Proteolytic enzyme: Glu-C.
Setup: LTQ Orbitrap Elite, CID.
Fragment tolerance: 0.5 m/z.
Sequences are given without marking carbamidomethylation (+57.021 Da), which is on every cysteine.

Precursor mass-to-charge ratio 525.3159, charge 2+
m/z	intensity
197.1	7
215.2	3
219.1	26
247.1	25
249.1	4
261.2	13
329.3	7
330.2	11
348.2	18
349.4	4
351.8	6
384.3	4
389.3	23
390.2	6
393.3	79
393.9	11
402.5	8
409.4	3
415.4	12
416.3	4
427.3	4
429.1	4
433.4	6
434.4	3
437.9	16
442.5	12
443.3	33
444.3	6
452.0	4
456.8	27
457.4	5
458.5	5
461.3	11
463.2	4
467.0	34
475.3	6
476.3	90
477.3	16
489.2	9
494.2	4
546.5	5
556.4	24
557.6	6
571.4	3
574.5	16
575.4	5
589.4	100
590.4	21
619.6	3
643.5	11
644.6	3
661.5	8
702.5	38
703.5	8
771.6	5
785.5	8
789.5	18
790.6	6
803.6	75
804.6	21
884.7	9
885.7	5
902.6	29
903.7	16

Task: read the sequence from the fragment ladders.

For the precursor at m/z 525.3159 in charge state 2+, the neutral mass is 1048.617 Da.

The y series is read from the C-terminus and starts from water plus a proton (19.018):
y2 261.2: +242.2 = possibly E + L/I, or K/Q + N (order not shown)
y3 389.3: +128.1 = K/Q
y4 476.3: +87.0 = S
y5 589.4: +113.1 = L/I
y6 702.5: +113.1 = L/I
y7 803.6: +101.1 = T
MH+ minus the last y ion: 246.0 = possibly D + M, or F + V, or M(+15.99) + V (order not shown)

In the b series, reading runs from the N-terminus and begins at a proton (1.007):
b2 247.1: +246.1 = possibly D + M, or F + V, or M(+15.99) + V (order not shown)
b3 348.2: +101.1 = T
b4 461.3: +113.1 = L/I
b5 574.5: +113.2 = L/I
b6 661.5: +87.0 = S
b7 789.5: +128.0 = K/Q
b8 902.6: +113.1 = L/I
What is left from the last b ion to MH+ less water: 129.0 = E

Partial sequence: [gap 246.1]TLLS(K/Q)LE. Each L may be isoleucine.

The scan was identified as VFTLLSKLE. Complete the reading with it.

246.1 Da is VF, whose residues add up to 246.137.
Calculated mass 1048.617 Da; observed 1048.617 Da.

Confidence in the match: 99%
Peak assignments:
261.2 y2
389.3 y3
476.3 y4
589.4 y5
702.5 y6
351.8 y6^2
803.6 y7
247.1 b2
348.2 b3
461.3 b4
574.5 b5
661.5 b6
789.5 b7
902.6 b8
571.4 y5-H2O
785.5 y7-H2O
393.3 y7-H2O^2
467.0 y8-H2O^2
330.2 b3-H2O
443.3 b4-H2O
556.4 b5-H2O
643.5 b6-H2O
771.6 b7-H2O
884.7 b8-H2O
219.1 a2
390.2 y3 13C
444.3 b4-H2O 13C
477.3 y4 13C
557.6 b5-H2O 13C
575.4 b5 13C
590.4 y5 13C
644.6 b6-H2O 13C
703.5 y6 13C
790.6 b7 13C
804.6 y7 13C
903.7 b8 13C